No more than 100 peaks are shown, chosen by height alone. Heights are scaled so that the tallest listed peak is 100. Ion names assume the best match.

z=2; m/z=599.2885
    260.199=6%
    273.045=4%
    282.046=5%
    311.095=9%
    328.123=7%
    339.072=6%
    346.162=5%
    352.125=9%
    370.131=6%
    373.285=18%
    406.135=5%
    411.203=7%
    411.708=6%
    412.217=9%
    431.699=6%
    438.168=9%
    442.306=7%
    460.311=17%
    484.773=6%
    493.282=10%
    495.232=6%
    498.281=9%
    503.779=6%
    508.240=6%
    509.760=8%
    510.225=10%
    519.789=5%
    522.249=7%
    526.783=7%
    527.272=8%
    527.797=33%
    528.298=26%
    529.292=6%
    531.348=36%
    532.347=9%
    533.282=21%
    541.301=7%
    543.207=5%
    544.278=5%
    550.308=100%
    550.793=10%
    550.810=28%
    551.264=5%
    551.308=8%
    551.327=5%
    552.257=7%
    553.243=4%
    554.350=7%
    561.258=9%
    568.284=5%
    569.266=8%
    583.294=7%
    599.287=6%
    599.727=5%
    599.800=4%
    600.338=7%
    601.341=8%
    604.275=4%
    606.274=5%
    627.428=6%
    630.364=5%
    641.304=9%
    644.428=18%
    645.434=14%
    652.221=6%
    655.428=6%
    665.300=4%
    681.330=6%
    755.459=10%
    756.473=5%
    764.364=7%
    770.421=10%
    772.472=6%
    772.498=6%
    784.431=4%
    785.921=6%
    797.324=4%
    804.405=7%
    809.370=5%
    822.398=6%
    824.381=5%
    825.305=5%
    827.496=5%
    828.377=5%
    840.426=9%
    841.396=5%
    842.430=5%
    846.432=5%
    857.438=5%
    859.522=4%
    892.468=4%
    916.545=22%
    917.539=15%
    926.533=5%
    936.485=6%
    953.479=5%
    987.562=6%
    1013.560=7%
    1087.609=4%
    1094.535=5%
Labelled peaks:
260.199	y2
282.046	b2
328.123	b4-H3PO4
339.072	b3
373.285	y3
442.306	y4-H2O
460.311	y4
493.282	y10-H3PO4^2
531.348	y5
532.347	y5 isotope
550.308	prec-H3PO4^2
550.810	prec-H3PO4^2 isotope
551.308	prec-H3PO4^2 2nd isotope
569.266	b6-H3PO4
644.428	y6
645.434	y6 isotope
755.459	y7-NH3
772.498	y7
825.305	b8
840.426	b9-H3PO4
859.522	y8
916.545	y9
Plausible peptides: {"NS[Phospho]GSQLASLLK": "99%"}
Formula: C47H85N14O20P
Calculated monoisotopic mass: 1196.5802 Da
Mass error: -14.8 ppm
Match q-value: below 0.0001
Precursor neutral mass: 1196.562 Da
Order not shown by the fragments: N1-S2, L10-K11

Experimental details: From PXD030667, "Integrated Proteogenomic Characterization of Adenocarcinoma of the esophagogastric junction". The biological material was derived from Homo sapiens. Tissue ground in liquid nitrogen, Triton X-100 lysis, TCA precipitation, trypsin digestion; IMAC phosphopeptide enrichment for phosphoproteome; nanoElute nanoLC on 25 cm C18 column, timsTOF Pro in PASEF mode. The protein sample was treated with trypsin for digestion.